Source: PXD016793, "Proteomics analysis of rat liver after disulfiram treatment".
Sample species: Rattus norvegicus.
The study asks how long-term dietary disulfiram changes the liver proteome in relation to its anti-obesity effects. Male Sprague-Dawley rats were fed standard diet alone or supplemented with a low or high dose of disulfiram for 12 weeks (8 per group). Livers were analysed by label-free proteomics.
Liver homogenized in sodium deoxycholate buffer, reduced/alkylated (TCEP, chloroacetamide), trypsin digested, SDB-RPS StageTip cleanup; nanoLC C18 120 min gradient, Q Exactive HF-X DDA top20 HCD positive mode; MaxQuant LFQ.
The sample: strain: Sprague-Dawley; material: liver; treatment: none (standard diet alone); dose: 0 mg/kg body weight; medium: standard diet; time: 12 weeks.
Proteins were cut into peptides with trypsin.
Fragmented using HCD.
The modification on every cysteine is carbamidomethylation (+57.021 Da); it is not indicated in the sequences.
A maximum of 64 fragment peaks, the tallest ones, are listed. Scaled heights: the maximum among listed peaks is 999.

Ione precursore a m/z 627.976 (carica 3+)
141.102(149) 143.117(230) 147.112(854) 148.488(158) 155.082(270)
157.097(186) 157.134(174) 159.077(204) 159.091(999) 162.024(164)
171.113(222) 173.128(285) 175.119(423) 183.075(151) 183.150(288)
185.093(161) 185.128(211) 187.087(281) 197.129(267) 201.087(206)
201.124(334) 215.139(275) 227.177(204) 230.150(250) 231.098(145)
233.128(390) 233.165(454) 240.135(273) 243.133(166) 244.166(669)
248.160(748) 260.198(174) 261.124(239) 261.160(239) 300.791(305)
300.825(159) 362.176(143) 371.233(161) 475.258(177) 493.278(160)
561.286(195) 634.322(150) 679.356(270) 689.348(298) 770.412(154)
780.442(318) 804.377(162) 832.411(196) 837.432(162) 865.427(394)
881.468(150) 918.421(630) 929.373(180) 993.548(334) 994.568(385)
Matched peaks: 147.112 (y1 +K), 260.198 (y2 +I), 561.286 (y5 +GDE), 689.348 (y6 +Q), 804.377 (y7 +D), 918.421 (y8 +N), 155.082 (b2 +GP), 493.278 (b6), 679.356 (b7 +W), 865.427 (b8 +W), 371.233 (y3-18), 159.091 (immonium W)
Candidates, best first:
- GPGPALWWVNDQGDEIK | 99%
Mods: none
Monoisotopic mass: 1880.9057 Da
Bond coverage: 10 of 16
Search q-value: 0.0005
Neutral mass: 1880.906 Da